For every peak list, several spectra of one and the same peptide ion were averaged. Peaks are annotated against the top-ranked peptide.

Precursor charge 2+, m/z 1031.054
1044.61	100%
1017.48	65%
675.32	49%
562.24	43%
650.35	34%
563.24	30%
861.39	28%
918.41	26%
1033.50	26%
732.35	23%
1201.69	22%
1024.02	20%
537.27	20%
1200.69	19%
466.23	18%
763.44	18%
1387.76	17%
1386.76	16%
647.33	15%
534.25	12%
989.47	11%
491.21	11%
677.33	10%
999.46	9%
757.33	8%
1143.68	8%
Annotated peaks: 466.23 = y4 | 491.21 = b4 | 534.25 = a5 | 537.27 = y5 | 562.24 = b5 | 563.24 = b5 isotope | 647.33 = a6 | 650.35 = y6 | 675.32 = b6 | 732.35 = b7 | 763.44 = y7 | 861.39 = b8 | 918.41 = b9 | 989.47 = a10 | 999.46 = b10-H2O | 1017.48 = b10 | 1044.61 = y10 | 1143.68 = y11 | 1200.69 = y12 | 1201.69 = y12 isotope | 1386.76 = y14 | 1387.76 = y14 isotope
Peptide matches:
  FIDDALGEGVPLAILAAYGR, 0.99
Molecular formula: C95H149N23O28 | Matched intensity: 90% | Bonds covered: 11 of 19 | Residues whose order the peaks leave open: F1-D4, P11-A13, A17-R20

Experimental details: organism=Zea mays. Fragmentation was done with CID.